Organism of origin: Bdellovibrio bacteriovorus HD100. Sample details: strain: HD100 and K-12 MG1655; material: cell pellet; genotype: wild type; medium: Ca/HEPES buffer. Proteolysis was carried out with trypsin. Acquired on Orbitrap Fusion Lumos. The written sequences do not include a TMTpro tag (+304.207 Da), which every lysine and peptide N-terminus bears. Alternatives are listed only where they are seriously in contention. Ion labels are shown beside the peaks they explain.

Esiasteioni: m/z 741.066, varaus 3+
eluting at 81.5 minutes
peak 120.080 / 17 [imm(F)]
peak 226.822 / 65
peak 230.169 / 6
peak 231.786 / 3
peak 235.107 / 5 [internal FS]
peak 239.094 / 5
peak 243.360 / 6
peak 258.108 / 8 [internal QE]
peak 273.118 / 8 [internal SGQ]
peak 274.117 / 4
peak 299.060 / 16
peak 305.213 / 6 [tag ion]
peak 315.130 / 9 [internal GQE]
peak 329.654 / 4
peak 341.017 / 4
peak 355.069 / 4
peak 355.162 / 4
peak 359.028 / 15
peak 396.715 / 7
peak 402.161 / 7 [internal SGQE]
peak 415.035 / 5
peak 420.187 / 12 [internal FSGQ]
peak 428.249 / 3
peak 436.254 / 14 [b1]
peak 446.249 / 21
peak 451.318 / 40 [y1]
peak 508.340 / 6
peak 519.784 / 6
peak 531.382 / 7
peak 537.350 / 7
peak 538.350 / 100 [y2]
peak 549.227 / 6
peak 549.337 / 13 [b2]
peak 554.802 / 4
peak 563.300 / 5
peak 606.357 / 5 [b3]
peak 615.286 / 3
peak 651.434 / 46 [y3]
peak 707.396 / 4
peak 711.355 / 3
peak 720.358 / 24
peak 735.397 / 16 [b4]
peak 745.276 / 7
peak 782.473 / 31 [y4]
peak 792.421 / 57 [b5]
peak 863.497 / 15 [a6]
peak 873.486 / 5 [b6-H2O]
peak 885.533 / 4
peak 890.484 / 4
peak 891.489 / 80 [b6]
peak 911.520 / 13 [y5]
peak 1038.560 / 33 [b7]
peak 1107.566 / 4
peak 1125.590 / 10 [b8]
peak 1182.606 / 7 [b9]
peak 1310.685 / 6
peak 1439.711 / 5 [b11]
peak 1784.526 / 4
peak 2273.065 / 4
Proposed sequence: MIGEGVFSGQEMISK
Estimated confidence: 99%
Intensity explained: 67%
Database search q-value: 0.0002
From protein: Uncharacterized protein (Bd0075, Q6MRK3)
Organism: Bdellovibrio bacteriovorus
Observed mass: 2220.176 Da
Order taken from the database: none